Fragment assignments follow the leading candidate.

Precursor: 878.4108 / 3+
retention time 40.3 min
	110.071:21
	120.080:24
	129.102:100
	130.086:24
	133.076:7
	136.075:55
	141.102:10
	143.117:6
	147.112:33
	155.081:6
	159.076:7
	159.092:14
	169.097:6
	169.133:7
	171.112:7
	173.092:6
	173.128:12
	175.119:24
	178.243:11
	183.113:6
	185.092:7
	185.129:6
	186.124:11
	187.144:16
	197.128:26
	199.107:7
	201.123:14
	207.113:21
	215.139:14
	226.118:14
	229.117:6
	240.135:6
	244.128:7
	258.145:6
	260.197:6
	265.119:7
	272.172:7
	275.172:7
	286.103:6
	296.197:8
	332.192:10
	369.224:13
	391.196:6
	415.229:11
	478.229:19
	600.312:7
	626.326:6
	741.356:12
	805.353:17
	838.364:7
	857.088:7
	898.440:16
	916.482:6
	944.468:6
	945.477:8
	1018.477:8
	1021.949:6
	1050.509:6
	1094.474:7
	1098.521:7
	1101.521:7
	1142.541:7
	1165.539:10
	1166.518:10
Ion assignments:
147.112 y1 +K
275.172 y2 +Q
332.192 y3 +G
805.353 y6 +YYM[Oxidation]
1018.477 y8 +NV
1165.539 y9 +F
1021.949 y17++
478.229 b4
129.102 y1-H2O
130.086 y1-NH3
258.145 y2-NH3
415.229 y4-CH4SO
741.356 y6-CH4SO
1094.474 b10-NH3
207.113 a2
391.196 FKD internal
120.080 immonium F
136.075 immonium Y
159.092 immonium W
Sequence: SFKDLGWGYGKDNFNVYYM[Oxidation]GQK
Estimated probability: 90%
PTMs: oxidation on M19
Formula: C122H169N29O35S
Error: +1.9 ppm
Intensity explained: 48%
Order not fixed by the main ion series: S1-D4, G6-N13, N15-V16, Y17-M19

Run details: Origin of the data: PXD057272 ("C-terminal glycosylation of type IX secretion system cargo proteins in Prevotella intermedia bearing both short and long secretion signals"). Sample origin: Prevotella intermedia ATCC 25611 = DSM 20706. Sample details: strain: ATCC 25611; medium: brain-heart infusion and tryptic soy broth with hemin, vitamin K and cysteine; time: 24 h growth. Peptides were generated by digestion with trypsin. Measured on Orbitrap Fusion Lumos.